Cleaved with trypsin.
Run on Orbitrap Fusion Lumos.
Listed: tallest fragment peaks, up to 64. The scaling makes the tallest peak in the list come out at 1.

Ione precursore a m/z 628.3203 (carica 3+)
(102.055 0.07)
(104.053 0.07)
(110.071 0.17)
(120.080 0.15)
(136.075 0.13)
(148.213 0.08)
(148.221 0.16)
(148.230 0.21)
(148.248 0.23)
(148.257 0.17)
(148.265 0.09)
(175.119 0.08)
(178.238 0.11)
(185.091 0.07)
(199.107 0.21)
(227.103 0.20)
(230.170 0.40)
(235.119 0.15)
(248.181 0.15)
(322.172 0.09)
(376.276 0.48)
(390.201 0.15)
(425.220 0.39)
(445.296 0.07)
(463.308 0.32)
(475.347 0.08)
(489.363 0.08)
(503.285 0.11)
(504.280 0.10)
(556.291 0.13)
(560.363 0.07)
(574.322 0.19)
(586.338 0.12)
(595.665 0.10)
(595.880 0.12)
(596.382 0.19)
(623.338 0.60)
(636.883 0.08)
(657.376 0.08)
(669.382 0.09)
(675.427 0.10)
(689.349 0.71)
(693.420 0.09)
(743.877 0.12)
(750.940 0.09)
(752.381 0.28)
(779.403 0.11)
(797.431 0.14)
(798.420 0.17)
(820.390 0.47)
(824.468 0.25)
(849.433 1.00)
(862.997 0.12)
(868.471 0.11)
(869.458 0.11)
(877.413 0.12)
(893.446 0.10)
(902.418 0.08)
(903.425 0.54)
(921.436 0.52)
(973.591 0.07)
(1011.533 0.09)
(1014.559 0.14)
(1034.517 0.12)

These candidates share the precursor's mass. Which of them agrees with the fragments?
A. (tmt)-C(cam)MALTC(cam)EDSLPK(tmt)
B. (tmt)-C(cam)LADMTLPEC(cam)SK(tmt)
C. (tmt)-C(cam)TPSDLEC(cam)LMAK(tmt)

B fits best. Matched ions (b and y): 2 for A, 13 for B and 2 for C.

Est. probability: 0.99
Annotation: 102.055 immonium E, 104.053 immonium M, 199.107 int. PE-CO, 227.103 int. PE, 230.170 intact tag, 376.276 y1, 390.201 b1, 425.220 y5++, 445.296 y2-H2O, 463.308 y2, 503.285 b2, 574.322 b3, 623.338 y3, 689.349 b4, 752.381 y4, 820.390 b5, 849.433 y5, 893.446 a6, 903.425 b6-H2O, 921.436 b6, 1034.517 b7